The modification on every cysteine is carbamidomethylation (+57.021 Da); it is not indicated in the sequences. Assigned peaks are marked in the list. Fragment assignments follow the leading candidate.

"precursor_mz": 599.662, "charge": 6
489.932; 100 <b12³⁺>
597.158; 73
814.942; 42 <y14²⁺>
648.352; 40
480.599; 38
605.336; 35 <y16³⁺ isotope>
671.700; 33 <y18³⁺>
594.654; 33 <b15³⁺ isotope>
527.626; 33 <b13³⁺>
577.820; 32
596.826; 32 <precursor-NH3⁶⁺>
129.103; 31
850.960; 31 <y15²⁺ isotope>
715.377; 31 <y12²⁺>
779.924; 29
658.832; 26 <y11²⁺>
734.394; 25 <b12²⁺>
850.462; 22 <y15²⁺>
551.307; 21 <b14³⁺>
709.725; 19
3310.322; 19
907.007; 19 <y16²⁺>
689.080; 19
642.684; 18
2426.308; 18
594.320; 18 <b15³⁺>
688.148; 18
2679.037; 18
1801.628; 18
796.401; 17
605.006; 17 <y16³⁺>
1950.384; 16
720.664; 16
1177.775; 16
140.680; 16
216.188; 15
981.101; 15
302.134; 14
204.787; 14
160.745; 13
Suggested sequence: DGERRRKQAELQLAELAAKLQDVDRTRAEVQ, 90%
Formula: C149H258N52O51 | Monoisotopic mass: 3591.9194 Da | Matched intensity: 49% | Bonds covered: 8 of 30 | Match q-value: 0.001 | Protein: Myosin heavy chain, non-muscle isoform X1 (LOC113492215, A0A7E5VAS2) | Protein's organism: Trichoplusia ni

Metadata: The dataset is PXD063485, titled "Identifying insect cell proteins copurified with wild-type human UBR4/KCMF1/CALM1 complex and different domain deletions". Organism(s): Trichoplusia ni. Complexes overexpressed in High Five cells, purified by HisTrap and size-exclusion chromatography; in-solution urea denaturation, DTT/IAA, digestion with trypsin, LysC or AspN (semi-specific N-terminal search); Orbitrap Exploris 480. Recorded for this sample: strain: High Five cells; material: purified recombinant human UBR4/KCMF1/CALM1 complex with copurified insect proteins; extract: HisTrap affinity and size-exclusion purification. The sample was digested using Asp-N. Spectra were acquired by HCD fragmentation; the instrument was Orbitrap Exploris 480.